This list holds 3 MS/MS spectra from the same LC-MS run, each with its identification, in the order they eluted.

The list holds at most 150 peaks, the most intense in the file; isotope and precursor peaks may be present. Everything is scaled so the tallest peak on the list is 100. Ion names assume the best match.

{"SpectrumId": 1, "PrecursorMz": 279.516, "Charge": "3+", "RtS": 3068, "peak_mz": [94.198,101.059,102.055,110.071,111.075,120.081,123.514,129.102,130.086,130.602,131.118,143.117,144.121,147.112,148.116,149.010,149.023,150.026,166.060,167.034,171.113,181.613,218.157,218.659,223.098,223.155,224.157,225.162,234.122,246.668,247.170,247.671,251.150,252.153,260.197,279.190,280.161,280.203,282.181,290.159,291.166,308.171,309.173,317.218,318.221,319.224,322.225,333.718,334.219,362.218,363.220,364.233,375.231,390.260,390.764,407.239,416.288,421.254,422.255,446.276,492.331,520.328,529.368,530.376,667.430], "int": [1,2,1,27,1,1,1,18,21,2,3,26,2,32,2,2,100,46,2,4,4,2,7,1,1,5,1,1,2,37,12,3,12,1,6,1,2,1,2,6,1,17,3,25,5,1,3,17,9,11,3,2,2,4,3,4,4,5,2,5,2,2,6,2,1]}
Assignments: 147.112 (y1); 260.197 (y2); 130.602 (y2²⁺); 317.218 (y3); 416.288 (y4); 529.368 (y5); 333.718 (y6²⁺); 390.260 (y7²⁺); 171.113 (b2); 308.171 (b3); 421.254 (b4); 520.328 (b5); 129.102 (y1-H2O); 130.086 (y1-NH3); 290.159 (b3-H2O); 143.117 (a2); 492.331 (a5); 223.155 (int LH-CO); 251.150 (int LH); 364.233 (int LHL); 407.239 (int HLVG); 110.071 (immonium H); 111.075 (immonium H isotope); 144.121 (a2 isotope); 148.116 (y1 isotope); 224.157 (int LH-CO isotope); 252.153 (int LH isotope); 291.166 (b3-H2O isotope); 309.173 (b3 isotope); 318.221 (y3 isotope); 319.224 (y3 2nd isotope); 334.219 (y6²⁺ isotope); 390.764 (y7²⁺ isotope); 422.255 (b4 isotope); 530.376 (y5 isotope)
Leading candidate: GLHLVGLK
Match probability: 99%
Monoisotopic mass: 835.5280 Da; Cleavages seen: 7 of 7; Order not shown by the fragments: none

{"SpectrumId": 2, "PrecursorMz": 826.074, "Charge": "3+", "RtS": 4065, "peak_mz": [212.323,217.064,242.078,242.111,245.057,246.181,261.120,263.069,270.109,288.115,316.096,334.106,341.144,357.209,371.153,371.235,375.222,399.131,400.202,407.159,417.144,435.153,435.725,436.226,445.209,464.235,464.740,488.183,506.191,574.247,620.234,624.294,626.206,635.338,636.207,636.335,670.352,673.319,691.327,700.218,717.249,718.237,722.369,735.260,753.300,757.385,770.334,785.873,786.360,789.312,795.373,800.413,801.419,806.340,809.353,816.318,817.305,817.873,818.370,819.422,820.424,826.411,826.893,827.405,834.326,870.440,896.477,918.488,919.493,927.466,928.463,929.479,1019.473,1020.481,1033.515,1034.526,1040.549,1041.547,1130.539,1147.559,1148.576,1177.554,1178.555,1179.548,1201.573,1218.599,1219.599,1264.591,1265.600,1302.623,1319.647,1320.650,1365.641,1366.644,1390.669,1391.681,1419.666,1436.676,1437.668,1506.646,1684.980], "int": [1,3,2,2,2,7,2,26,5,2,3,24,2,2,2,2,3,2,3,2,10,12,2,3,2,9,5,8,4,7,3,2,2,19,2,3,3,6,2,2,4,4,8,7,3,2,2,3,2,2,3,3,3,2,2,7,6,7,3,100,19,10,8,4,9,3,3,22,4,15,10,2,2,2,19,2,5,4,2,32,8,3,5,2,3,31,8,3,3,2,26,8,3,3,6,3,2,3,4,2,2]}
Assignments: 1019.473 (y9); 1177.554 (y11); 1264.591 (y12); 1365.641 (y13); 1436.676 (y14); 670.352 (b8); 400.202 (b9²⁺); 870.440 (b10); 435.725 (b10²⁺); 927.466 (b11); 464.235 (b11²⁺); 1040.549 (b12); 624.294 (y12-NH3²⁺); 1419.666 (y14-NH3); 795.373 (y16-NH3²⁺); 436.226 (b10²⁺ isotope); 464.740 (b11²⁺ isotope); 928.463 (b11 isotope); 1020.481 (y9 isotope); 1041.547 (b12 isotope); 1265.600 (y12 isotope); 1366.644 (y13 isotope); 1437.668 (y14 isotope)
Leading candidate: RAAAASAAEAGIATSGTEDTDDALLK
Match probability: 90%
Monoisotopic mass: 2475.2089 Da; Cleavages seen: 9 of 25; Order not shown by the fragments: R1-A8, G16-T17, E18-K26
Probable co-eluting peptide: M(+15.99)DATANDVPSPYEVK [z=2] - 246.181 (y2); 263.069 (b2); 334.106 (b3); 375.222 (y3); 435.153 (b4); 506.191 (b5); 620.234 (b6); 635.338 (y5); 722.369 (y6); 735.260 (b7); 819.422 (y7); 834.326 (b8); 918.488 (y8); 1033.515 (y9); 1147.559 (y10); 1218.599 (y11); 1319.647 (y12); 1506.646 (b14)

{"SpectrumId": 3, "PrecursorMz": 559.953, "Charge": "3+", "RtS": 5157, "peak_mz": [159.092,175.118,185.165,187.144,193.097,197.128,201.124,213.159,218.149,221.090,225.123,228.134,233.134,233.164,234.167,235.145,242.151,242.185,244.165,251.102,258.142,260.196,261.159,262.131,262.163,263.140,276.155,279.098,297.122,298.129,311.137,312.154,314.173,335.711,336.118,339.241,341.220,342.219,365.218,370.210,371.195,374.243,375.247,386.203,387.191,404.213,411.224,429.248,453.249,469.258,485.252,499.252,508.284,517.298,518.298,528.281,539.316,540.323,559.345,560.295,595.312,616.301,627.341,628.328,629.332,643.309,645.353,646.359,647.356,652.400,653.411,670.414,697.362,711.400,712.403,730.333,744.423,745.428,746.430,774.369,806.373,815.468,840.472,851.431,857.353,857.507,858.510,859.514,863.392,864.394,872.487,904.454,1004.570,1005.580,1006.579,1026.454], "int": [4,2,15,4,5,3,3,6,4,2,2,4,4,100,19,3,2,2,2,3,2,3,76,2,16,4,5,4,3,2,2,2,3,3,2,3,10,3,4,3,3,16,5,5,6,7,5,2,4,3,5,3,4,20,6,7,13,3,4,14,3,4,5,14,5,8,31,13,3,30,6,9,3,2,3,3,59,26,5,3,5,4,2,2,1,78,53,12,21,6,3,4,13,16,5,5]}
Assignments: 218.149 (y2); 365.218 (y3); 528.281 (y4); 643.309 (y5); 806.373 (y6); 863.392 (y7); 1026.454 (y8); 339.241 (b3); 539.316 (b5); 652.400 (b6); 815.468 (b7); 872.487 (b8); 201.124 (y2-NH3); 261.159 (b5-H2O²⁺); 314.173 (int LEA); 336.118 (int GYD); 411.224 (int PLEA); 540.323 (b5 isotope); 864.394 (y7 isotope)
Leading candidate: KPLEALYGYDYFAK
Match probability: 99%
Monoisotopic mass: 1676.8450 Da; Cleavages seen: 9 of 13; Protein's organism: Cricetulus griseus; Order not shown by the fragments: K1-L3, E4-A5, A13-K14

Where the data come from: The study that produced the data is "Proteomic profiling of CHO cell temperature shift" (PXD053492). The sample derives from Cricetulus griseus. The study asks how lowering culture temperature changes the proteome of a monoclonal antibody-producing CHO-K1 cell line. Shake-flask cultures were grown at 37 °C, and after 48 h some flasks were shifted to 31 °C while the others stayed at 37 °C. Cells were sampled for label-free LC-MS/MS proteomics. Sample conditions: strain: CHO-K1 (monoclonal antibody producing); material: cells; medium: SFM-II; treatment: temperature shift to 31 °C. Digested with trypsin. Fragment spectra were generated by HCD and measured on Orbitrap Eclipse.